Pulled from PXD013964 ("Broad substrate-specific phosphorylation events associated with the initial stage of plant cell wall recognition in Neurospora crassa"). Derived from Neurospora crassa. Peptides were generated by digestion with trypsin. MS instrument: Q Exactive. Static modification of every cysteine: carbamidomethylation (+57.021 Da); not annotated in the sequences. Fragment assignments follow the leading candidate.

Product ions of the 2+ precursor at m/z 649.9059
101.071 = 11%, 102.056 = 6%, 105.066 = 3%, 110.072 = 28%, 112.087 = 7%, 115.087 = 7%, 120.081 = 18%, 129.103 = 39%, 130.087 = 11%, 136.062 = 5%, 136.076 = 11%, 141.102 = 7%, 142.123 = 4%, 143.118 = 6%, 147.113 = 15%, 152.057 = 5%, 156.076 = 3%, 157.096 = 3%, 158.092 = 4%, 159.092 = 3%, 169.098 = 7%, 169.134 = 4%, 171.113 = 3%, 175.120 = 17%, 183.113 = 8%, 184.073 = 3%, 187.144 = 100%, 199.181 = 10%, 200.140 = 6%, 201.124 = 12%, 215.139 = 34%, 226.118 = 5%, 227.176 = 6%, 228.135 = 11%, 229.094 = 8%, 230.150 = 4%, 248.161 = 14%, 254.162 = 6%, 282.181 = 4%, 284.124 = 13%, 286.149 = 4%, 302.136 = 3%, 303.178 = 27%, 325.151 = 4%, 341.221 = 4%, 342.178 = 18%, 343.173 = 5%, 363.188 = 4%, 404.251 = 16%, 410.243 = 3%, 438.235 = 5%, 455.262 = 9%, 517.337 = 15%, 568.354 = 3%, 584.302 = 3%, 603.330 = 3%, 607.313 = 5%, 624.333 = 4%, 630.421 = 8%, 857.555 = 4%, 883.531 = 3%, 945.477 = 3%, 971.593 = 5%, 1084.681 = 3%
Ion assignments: {"a2": 187.144, "y1-H2O": 129.103, "b2": 215.139, "internal INN": 342.178, "y4": 404.251, "y5": 517.337, "y1": 147.113, "y2": 248.161, "y1-NH3": 130.087, "internal IINN": 455.262, "y6": 630.421, "y9": 971.593, "internal IIN": 341.221, "y2-H2O": 230.150, "y8": 857.555, "y10": 1084.681}
Leading candidate: TIINNLIIGVTK (secure)
Chemical formula: C59H107N15O17
Precursor error: +0.2 ppm
Organism: Neurospora crassa
Precursor neutral mass: 1297.797 Da
Order not shown by the fragments: T1-I2, N5-L6, G9-V10